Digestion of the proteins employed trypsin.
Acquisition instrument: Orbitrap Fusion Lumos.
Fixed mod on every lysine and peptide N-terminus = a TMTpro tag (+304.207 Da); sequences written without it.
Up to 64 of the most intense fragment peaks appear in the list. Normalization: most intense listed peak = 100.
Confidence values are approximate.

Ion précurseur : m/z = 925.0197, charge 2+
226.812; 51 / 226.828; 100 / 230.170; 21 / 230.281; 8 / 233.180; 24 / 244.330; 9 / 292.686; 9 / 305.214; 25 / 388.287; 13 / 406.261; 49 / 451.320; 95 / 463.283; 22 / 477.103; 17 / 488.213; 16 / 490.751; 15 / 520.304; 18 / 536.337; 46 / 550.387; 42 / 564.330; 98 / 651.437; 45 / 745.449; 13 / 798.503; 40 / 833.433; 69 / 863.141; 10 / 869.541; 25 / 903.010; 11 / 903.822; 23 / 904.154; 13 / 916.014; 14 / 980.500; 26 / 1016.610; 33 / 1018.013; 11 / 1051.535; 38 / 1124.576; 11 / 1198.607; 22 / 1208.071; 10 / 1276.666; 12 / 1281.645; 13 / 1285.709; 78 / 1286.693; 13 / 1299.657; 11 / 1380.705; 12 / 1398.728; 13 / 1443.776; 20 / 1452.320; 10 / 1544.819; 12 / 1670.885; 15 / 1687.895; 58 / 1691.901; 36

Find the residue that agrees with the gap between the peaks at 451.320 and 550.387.
They sit 99.067 apart, and that matches valine (V) (residue mass 99.068).

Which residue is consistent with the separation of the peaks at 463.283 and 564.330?
A difference of 101.047 is observed; it matches threonine (T), residue mass 101.048.

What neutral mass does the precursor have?
Neutral mass = 2 × (m/z − 1.00728) = 1848.025 Da.

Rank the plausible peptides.
TGTPGDFAFTVK
Confidence: 99%

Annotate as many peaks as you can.
mz,ion
305.214,tag ion
406.261,b(1)
451.320,y(1)
463.283,b(2)
488.213,PGDFA internal
536.337,a(3)
550.387,y(2)
564.330,b(3)
651.437,y(3)
798.503,y(4)
833.433,b(6)
869.541,y(5)
916.014,parent-H2O^2+
980.500,b(7)
1016.610,y(6)
1051.535,b(8)
1198.607,b(9)
1281.645,b(10)-H2O
1285.709,y(9)
1299.657,b(10)
1380.705,b(11)-H2O
1398.728,b(11)
1443.776,y(11)